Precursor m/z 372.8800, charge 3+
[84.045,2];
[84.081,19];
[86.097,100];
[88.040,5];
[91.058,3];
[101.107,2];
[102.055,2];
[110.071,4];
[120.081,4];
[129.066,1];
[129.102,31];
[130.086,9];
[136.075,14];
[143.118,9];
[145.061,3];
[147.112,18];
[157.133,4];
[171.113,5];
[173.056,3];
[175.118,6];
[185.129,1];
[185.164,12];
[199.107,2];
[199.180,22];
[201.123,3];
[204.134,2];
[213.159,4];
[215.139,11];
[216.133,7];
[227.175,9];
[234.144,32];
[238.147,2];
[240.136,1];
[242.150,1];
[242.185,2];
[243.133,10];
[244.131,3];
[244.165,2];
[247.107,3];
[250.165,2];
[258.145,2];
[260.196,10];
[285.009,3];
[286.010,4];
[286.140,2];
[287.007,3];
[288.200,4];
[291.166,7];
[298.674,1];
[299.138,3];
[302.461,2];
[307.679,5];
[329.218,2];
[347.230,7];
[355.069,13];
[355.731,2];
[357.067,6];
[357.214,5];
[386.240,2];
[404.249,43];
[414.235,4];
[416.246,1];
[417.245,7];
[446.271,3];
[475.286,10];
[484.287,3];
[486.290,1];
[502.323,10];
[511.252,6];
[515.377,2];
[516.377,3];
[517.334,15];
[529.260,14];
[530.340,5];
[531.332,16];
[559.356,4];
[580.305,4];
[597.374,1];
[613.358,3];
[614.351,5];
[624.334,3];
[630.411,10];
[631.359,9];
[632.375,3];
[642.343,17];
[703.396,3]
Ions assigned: y1 = 147.112, y2 = 234.144, y3 = 347.230, y4 = 404.249, y5 = 475.286, y5^2 = 238.147, y7 = 703.396, y8^2 = 416.246, b2 = 173.056, b3 = 286.140, b4 = 414.235, b5 = 529.260, b6 = 642.343, y1-H2O = 129.102, y1-NH3 = 130.086, y2-H2O = 216.133, y3-H2O = 329.218, y4-H2O = 386.240, b4-NH3^2 = 199.107, b5-H2O = 511.252, b6-H2O = 624.334, a1 = 88.040, a2 = 145.061, a3 = 258.145, a6 = 614.351, AG internal = 129.066, GL-CO internal = 143.118, LA-CO internal = 157.133, GL internal = 171.113, LA internal = 185.129, LS internal = 201.123, LAG internal = 242.150, LK internal = 242.185, LKD internal = 357.214, immonium K-NH3 = 84.081, immonium L/I = 86.097, immonium K = 101.107
Peptide matches: {"DGLKDLAGLSK": "99%"}
Calculated mass: 1115.6186 Da
Intensity explained: 58%
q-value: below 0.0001
Taxon: Nasonia vitripennis
Residues whose order the peaks leave open: D1-G2

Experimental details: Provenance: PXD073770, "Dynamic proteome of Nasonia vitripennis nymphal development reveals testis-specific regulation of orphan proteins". Sample species: Nasonia vitripennis. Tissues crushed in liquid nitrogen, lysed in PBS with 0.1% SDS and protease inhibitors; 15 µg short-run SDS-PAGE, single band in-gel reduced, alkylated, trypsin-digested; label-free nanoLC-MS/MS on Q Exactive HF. The proteins underwent trypsin digestion. Data were collected on Q Exactive HF.